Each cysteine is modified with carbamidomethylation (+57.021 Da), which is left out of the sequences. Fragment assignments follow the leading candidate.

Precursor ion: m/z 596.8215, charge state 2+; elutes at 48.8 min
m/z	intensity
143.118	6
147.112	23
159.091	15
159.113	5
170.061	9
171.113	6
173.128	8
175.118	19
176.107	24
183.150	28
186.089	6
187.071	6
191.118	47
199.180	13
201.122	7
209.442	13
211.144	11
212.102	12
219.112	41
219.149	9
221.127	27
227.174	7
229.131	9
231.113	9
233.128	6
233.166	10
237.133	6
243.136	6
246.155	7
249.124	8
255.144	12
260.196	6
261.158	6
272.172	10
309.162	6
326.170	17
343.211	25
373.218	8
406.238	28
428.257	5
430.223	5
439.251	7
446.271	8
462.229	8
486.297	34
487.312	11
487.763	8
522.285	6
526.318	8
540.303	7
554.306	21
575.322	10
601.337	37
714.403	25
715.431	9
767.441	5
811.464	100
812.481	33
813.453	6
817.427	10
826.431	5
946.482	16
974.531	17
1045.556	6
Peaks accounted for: 175.12 y1, 183.15 int(PL-28), 191.12 a2, 211.14 int(PL), 219.11 b2, 255.14 y2-17, 272.17 y2, 326.17 int(PLD), 373.22 y3, 406.24 y7(2+), 439.25 int(PLDL), 486.30 y4, 487.76 y8(2+), 540.30 int(PLDLT), 601.34 y5, 714.40 y6, 811.46 y7, 974.53 y8, 1045.56 y9
Assignment: FAYPLDLTPR 99%
Chemical formula: C57H85N13O15
Theoretical neutral mass: 1191.6288 Da
Precursor mass error: -0.3 ppm
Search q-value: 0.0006
Protein's organism: Homo sapiens

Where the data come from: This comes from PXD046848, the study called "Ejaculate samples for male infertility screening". Organism(s): Homo sapiens. The study compares the proteome of whole ejaculate with the proteomes of seminal plasma and spermatozoa separated from the same ejaculate. The aim is to judge whether ejaculate can serve as a simple specimen for protein markers of male fertility. Semen came from three healthy normozoospermic fertile donors; each fraction was measured by label-free shotgun proteomics with technical replicate injections. The sample: material: spermatozoa; clinical group: healthy normozoospermic fertile. Peptides were produced with trypsin as the protease. Instrument: Q Exactive HF.